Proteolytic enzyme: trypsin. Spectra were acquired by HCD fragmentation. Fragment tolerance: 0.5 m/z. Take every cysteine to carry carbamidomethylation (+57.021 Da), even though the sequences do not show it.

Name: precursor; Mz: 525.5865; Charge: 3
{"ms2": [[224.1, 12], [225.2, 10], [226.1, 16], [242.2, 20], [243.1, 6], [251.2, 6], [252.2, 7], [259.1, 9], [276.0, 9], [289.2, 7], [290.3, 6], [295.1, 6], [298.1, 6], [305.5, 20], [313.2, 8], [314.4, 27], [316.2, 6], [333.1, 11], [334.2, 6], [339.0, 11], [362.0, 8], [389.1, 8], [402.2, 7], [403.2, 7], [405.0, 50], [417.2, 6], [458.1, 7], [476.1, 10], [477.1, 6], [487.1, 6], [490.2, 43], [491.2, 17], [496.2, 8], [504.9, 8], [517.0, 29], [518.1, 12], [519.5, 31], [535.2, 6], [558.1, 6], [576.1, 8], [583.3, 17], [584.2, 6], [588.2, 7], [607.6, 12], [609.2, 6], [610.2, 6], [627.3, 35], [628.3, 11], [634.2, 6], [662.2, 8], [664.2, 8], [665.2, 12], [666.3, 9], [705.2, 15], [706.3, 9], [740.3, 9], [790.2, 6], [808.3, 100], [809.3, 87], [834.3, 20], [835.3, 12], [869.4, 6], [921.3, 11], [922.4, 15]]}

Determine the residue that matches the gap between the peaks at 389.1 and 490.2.
Gap of 101.1 observed, consistent with residue mass 101.0 for threonine (T).

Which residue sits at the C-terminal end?
Arginine, R.

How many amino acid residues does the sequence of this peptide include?
14 residues in total.

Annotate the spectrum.
259.1: y2-17
276.0: y2
314.4: y5^2
362.0: b3
389.1: y3
490.2: y4
491.2: y4 M+1
519.5: p-18^3
535.2: y9^2
607.6: y11^2
610.2: y5-17
627.3: y5
628.3: y5 M+1
740.3: y6
869.4: y7

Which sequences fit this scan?
(-17.03)-QSYGSAEEIHTITR
Match confidence: 0.99
Alternatives: none

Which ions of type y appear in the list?
y2, y3, y4, y5, y6, y7, y9 and y11.

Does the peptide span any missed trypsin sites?
None.

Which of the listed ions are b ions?
b3.